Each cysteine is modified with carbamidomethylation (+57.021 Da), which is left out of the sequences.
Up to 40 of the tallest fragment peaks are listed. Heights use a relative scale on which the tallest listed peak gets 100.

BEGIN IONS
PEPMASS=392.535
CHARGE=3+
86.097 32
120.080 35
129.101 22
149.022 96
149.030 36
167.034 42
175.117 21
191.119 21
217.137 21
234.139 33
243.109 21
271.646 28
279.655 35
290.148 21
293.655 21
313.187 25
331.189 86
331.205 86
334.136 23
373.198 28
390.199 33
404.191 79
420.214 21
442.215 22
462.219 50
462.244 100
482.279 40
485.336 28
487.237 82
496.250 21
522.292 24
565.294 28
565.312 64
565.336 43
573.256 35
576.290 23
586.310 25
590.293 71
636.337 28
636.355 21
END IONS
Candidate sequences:
1) MLQNVQMPSK (0.85)
Modified residues: none
Elemental formula: C49H86N14O15S2
Bonds covered: 3 of 9
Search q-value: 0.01
Organism: Homo sapiens
Residues whose order the peaks leave open: M1-N4, M7-K10
Labelled peaks: 86.097 is immonium L/I; 129.101 is y1-H2O; 217.137 is a2; 313.187 is y3-H2O; 462.244 is y4; 487.237 is b4; 586.310 is b5; 590.293 is y5

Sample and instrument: Taxon: Homo sapiens. Digest: trypsin. The data come from TripleTOF 5600.